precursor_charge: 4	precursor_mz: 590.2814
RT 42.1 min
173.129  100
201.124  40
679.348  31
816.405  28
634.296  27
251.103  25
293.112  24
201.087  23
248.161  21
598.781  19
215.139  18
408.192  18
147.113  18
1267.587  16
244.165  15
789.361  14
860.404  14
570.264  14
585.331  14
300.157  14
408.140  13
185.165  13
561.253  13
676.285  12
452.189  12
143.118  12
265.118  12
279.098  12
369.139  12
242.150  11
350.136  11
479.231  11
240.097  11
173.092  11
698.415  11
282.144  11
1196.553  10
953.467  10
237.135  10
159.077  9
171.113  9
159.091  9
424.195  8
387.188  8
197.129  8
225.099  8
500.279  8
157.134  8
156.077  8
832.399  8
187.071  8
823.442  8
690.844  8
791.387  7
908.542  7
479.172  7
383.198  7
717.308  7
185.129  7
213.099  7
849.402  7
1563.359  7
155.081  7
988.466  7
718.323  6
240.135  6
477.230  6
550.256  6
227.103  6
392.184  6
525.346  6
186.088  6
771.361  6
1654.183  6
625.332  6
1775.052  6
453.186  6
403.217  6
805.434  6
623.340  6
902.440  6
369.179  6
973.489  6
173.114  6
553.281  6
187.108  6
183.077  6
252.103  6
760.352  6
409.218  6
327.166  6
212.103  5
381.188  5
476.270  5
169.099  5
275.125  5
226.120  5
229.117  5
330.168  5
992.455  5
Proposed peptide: SLADYEVAEIAGGEHHSLAC[+57.0215]TK
ID confidence: 99%
Mods: carbamidomethylation on C20
Chemical formula: C100H156N28O36S
Theoretical neutral mass: 2357.0958 Da
Explained intensity: 46%
Backbone bonds with an ion: 15 of 21
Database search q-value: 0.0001
Source protein: Protein pim1 (MMYC01_206576, A0A175W150)
Organism: Madurella mycetomatis
Fragment annotation:
mz,ion
147.113,y1
173.129,a2
186.088,int(AGG)
201.124,b2
242.150,int(IAG)
244.165,a3
248.161,y2
300.157,int(LAD)
350.136,int(ADY)
369.179,b4-H2O
387.188,b4
392.184,int(YEV)
408.140,int(DYE)
408.192,y3
409.218,int(HSLA)
477.230,y8 2+
479.231,y4
550.256,b5
561.253,y10-H2O 2+
570.264,y10 2+
598.781,y11 2+
634.296,y12 2+
679.348,y6
690.844,y13 2+
760.352,b7-H2O
816.405,y7
849.402,b8
953.467,y8
1196.553,y11
1267.587,y12

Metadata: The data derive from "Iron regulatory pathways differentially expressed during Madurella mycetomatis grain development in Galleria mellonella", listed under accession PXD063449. Organism of origin: Madurella mycetomatis. The protease used was trypsin. Precursors were fragmented using HCD; instrument: Q Exactive.